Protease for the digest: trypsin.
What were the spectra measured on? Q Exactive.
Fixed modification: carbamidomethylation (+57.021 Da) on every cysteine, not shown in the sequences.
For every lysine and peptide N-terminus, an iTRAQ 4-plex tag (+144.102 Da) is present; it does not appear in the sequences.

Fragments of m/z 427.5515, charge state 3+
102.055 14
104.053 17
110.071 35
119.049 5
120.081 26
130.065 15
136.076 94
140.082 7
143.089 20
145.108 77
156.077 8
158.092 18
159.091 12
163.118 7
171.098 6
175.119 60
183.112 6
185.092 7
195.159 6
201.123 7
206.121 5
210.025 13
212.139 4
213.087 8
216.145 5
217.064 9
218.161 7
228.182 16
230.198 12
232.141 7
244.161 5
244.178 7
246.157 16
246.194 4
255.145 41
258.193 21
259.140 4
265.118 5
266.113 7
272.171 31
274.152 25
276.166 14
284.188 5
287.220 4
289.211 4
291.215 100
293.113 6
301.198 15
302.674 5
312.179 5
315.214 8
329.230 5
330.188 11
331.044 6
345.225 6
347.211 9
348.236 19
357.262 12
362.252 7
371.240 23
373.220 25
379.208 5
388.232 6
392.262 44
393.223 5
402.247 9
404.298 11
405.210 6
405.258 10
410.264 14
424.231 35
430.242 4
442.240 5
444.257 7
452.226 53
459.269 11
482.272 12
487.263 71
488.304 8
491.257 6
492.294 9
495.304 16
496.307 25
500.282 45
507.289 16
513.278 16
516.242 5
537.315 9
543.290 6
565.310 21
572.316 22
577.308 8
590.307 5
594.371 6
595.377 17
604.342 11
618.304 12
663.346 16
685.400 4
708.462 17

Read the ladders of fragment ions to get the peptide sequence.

The 3+ precursor at m/z 427.5515 corresponds to a neutral mass of 1279.633 Da.

y series from the C-terminal end, starting value H2O + H+ (19.018):
y1 175.119: +156.101 = R
y2 272.171: +97.052 = P
y3 371.240: +99.069 = V
y4 500.282: +129.042 = E
y5 663.346: +163.064 = Y
Last y ion to whole peptide (MH+): 617.29 = a stretch that the mass alone does not identify

Take a proton (1.007) as the start and read the b series from the N-terminus:
b1 274.152: +273.145 = E with the terminal +144.10
b2 373.220: +99.068 = V
b3 487.263: +114.043 = N
b4 618.304: +131.041 = M

The peptide comes out as EVNMYEVPR, calculated mass 1279.635 Da.

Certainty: confident, 99%
Explained peaks:
  102.055 Imm-E
  104.053 Imm-M
  136.076 Imm-Y
  145.108 whole tag
  158.092 y1-NH3
  175.119 y1
  246.157 a1
  255.145 y2-NH3
  272.171 y2
  274.152 b1
  345.225 a2
  371.240 y3
  373.220 b2
  459.269 a3
  482.272 y4-H2O
  487.263 b3
  500.282 y4
  590.307 a4
  618.304 b4
  663.346 y5